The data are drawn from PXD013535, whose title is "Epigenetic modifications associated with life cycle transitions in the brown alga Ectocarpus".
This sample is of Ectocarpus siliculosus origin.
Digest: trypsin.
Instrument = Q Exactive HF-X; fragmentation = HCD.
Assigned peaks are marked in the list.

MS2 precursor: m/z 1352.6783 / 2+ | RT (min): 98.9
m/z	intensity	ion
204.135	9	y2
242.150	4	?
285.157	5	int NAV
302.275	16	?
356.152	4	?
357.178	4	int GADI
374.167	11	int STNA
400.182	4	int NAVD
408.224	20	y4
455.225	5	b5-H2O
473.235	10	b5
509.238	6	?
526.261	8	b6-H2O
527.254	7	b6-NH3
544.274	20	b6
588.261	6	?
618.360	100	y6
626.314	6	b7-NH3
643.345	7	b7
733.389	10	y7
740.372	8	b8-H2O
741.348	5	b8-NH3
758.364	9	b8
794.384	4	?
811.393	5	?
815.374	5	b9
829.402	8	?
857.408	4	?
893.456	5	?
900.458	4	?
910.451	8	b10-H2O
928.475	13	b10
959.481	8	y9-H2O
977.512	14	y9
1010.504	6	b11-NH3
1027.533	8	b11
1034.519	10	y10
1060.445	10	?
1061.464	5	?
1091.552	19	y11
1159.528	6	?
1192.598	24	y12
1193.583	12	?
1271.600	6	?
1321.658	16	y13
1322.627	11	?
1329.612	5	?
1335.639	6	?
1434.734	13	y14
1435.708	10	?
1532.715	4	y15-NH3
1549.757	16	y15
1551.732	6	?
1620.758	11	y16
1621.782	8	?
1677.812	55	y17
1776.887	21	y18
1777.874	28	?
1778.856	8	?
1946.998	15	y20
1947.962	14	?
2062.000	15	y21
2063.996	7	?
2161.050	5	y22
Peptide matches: {"AVSTNAVDGLVGADIETGGPFDPLGFGK": "confident, 99%"}
Modified residues: none
Chemical formula: C120H186N30O41
Theoretical neutral mass: 2703.3392 Da
Mass error: +1.1 ppm
Intensity explained: 72%
Backbone bonds with an ion: 19 of 27
Precursor neutral mass: 2703.342 Da